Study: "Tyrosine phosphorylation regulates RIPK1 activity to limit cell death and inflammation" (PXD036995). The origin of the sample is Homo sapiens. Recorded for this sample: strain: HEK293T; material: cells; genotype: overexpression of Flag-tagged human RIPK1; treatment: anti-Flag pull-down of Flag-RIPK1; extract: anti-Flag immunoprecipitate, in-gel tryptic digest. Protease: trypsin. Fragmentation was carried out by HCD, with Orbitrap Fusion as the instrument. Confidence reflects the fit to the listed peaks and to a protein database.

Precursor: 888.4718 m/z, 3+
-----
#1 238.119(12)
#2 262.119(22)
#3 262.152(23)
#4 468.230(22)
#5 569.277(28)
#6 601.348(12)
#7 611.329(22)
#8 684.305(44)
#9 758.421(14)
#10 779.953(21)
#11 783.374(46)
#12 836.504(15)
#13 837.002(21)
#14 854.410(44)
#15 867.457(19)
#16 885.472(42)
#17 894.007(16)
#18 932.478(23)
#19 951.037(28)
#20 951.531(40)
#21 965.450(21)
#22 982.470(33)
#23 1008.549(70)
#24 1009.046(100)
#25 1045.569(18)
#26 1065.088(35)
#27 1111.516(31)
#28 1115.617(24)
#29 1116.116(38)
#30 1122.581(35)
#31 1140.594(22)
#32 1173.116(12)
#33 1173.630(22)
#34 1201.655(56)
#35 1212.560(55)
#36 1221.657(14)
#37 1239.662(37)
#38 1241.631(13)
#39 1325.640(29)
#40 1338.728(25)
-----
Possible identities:
#1 IGTSGGIGLEPGTVVITEQAVDTC(pam)FK, 40%
Measured neutral mass: 2662.394 Da
Peak labels:
-----
#1 238.119(12) <unknown>
#2 262.119(22) <unknown>
#3 262.152(23) <unknown>
#4 468.230(22) <y3>
#5 569.277(28) <y4>
#6 601.348(12) <unknown>
#7 611.329(22) <unknown>
#8 684.305(44) <y5>
#9 758.421(14) <unknown>
#10 779.953(21) <unknown>
#11 783.374(46) <y6>
#12 836.504(15) <unknown>
#13 837.002(21) <unknown>
#14 854.410(44) <y7>
#15 867.457(19) <b10-H2O>
#16 885.472(42) <b10>
#17 894.007(16) <unknown>
#18 932.478(23) <unknown>
#19 951.037(28) <unknown>
#20 951.531(40) <unknown>
#21 965.450(21) <y8-NH3>
#22 982.470(33) <y8>
#23 1008.549(70) <unknown>
#24 1009.046(100) <unknown>
#25 1045.569(18) <unknown>
#26 1065.088(35) <unknown>
#27 1111.516(31) <y9>
#28 1115.617(24) <unknown>
#29 1116.116(38) <unknown>
#30 1122.581(35) <b13-H2O>
#31 1140.594(22) <b13>
#32 1173.116(12) <unknown>
#33 1173.630(22) <unknown>
#34 1201.655(56) <unknown>
#35 1212.560(55) <y10>
#36 1221.657(14) <b14-H2O>
#37 1239.662(37) <b14>
#38 1241.631(13) <unknown>
#39 1325.640(29) <y11>
#40 1338.728(25) <b15>
-----